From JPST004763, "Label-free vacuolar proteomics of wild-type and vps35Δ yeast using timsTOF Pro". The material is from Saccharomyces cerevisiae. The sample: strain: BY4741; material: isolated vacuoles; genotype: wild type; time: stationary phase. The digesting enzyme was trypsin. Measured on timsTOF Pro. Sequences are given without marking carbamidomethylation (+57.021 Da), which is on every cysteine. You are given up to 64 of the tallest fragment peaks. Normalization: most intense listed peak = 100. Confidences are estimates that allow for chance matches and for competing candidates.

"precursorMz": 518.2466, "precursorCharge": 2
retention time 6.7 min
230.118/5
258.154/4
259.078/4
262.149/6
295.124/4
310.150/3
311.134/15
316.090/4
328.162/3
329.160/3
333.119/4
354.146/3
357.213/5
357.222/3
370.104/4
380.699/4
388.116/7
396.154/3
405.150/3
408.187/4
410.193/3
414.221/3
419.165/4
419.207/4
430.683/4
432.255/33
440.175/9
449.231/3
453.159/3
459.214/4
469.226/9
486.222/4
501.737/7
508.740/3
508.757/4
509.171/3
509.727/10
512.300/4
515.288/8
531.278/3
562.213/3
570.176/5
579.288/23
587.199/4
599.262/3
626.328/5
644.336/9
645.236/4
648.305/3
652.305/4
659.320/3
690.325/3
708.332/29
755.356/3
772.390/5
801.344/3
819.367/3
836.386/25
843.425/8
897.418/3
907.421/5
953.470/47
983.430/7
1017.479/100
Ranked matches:
#1 QAQEM(+15.99)GLSR	high
PTMs: oxidation on M5; Formula: C40H70N14O16S; Calculated monoisotopic mass: 1034.4815 Da; Share of listed intensity explained: 38%; Cleavages seen: 6 of 8; Species: Saccharomyces cerevisiae
Annotated peaks:
- y4, 432.26
- y6, 708.33
- y7, 836.39
- y5, 579.29
- b3-NH3, 311.13
- precursor-NH3 2+, 509.73
- y6-CH4SO, 644.34
- b4-NH3, 440.18
- y5-CH4SO, 515.29
- y8-CH4SO, 843.43
- y2, 262.15
- y8, 907.42
- y7-CH4SO, 772.39
- b3-H2O, 310.15
- b3, 328.16
- y3-H2O, 357.22
- y6-H2O, 690.33
- y7-NH3, 819.37